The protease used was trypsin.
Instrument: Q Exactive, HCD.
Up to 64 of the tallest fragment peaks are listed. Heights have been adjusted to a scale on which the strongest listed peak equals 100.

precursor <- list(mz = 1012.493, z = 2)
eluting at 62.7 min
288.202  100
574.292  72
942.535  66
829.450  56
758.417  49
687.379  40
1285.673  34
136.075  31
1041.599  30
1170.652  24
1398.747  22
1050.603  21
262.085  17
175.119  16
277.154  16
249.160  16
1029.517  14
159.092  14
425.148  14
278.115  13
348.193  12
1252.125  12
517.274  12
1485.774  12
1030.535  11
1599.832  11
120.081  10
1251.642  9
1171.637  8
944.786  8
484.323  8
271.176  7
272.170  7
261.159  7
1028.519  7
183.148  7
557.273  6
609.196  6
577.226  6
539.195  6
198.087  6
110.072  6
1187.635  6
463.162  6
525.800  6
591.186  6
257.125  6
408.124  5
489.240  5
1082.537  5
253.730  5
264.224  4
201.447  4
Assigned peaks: 136.075 -> imm Y, 175.119 -> y1, 262.085 -> internal NM(ox), 271.176 -> y2-NH3, 278.115 -> b2, 288.202 -> y2, 408.124 -> b3-NH3, 425.148 -> b3, 463.162 -> internal NM(ox)NS, 517.274 -> y5, 539.195 -> b4, 557.273 -> y6-NH3, 574.292 -> y6, 609.196 -> b5-NH3, 687.379 -> y7, 758.417 -> y8, 829.450 -> y9, 942.535 -> y10, 1041.599 -> y11, 1170.652 -> y12, 1285.673 -> y13, 1398.747 -> y14, 1485.774 -> y15, 1599.832 -> y16
Sequences that fit:
1. YNM(ox)NSLDEVLAAIGGGDIR (prob. 0.99)
Modified residues: oxidation on M3; Monoisotopic mass: 2022.9681 Da; Explained intensity: 72%; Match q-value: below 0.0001